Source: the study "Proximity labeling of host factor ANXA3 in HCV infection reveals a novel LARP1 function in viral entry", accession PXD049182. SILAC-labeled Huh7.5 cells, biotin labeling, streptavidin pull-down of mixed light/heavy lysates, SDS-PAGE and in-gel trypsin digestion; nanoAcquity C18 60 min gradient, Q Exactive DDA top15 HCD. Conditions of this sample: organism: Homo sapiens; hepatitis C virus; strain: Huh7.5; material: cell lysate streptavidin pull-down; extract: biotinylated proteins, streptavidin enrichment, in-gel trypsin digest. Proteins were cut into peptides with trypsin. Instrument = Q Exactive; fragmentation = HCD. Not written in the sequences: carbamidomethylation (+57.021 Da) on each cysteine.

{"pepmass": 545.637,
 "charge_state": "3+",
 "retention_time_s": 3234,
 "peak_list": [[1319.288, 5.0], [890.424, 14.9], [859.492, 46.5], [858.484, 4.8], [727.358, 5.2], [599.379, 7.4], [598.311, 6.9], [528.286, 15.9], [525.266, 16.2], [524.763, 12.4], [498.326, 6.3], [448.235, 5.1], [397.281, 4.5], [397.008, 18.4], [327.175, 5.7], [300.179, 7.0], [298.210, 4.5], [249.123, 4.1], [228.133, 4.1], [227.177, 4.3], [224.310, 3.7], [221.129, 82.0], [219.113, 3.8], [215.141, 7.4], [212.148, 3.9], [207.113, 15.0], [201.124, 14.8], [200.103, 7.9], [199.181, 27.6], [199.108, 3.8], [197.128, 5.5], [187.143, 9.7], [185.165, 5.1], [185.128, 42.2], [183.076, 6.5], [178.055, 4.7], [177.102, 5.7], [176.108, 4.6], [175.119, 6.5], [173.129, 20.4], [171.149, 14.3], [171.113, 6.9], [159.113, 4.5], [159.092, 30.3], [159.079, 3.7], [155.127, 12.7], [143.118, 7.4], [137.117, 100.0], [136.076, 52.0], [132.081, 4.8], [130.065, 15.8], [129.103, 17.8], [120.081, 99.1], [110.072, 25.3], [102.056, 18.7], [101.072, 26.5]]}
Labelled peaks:
120.081	imm. F
136.076	imm. Y
185.128	y1
221.129	a2
249.123	b2
298.210	y2
397.281	y3
498.326	y4
599.379	y5
859.492	y7
Peptide: TFDYK[Label:13C(6)15N(2)]IPYTTVLR[Label:13C(6)15N(4)]
Match confidence: 0.99
Modified residues: a heavy SILAC label on K5 and a heavy SILAC label on R13
Molecular formula: C65[13C]12H117N11[15N]6O21
Calculated mass: 1633.8835 Da
Bond coverage: 7 of 12
Neutral mass: 1633.889 Da
Residues whose order the peaks leave open: T1-F2, D3-I6, P7-Y8